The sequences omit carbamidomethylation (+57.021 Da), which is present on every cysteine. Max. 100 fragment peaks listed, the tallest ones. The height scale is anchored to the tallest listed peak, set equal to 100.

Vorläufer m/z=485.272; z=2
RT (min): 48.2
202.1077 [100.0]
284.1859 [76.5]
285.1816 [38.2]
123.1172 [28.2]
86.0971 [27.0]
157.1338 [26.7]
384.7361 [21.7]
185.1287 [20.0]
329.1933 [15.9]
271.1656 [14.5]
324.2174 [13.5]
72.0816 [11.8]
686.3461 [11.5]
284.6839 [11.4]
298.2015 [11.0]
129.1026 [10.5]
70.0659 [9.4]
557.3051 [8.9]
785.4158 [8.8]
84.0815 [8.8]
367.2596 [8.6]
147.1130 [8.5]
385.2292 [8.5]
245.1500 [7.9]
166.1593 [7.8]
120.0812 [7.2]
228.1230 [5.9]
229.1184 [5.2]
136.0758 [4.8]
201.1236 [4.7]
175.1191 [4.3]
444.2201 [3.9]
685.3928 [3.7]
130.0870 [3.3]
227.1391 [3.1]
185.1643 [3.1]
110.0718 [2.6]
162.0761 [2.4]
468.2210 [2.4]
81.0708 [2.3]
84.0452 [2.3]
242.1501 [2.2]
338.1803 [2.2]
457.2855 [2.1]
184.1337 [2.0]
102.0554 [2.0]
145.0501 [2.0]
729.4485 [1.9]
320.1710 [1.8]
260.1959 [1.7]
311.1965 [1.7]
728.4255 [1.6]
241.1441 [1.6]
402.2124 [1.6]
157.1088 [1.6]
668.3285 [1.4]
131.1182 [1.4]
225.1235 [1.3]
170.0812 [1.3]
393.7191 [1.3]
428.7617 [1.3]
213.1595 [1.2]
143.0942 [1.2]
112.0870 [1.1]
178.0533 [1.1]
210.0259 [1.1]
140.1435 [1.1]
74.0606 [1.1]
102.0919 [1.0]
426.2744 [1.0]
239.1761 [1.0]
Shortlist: {"ALVELDGPR": "99%"}
Modified residues: none
Chemical formula: C42H72N12O14
Calculated mass: 968.5291 Da
Species: Ectocarpus siliculosus
Stretches of unproven order: A1-L2, G7-P8
Interpreted peaks: 175.12 -> y1 +R | 329.19 -> y3 +GP | 444.22 -> y4 +D | 557.31 -> y5 +L | 686.35 -> y6 +E | 785.42 -> y7 +V | 185.13 -> b2 +AL | 157.11 -> y1-H2O | 157.13 -> a2 | 70.07 -> Imm-P | 72.08 -> Imm-V | 84.05 -> Imm-E-H2O | 86.10 -> Imm-L/I | 102.06 -> Imm-E | 112.09 -> Imm-R-NH3

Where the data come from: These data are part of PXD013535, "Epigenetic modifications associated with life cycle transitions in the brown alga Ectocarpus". Taxon: Ectocarpus siliculosus. Enzyme used for proteolysis: trypsin. Peptides were fragmented with HCD and the spectra were recorded on Q Exactive HF-X.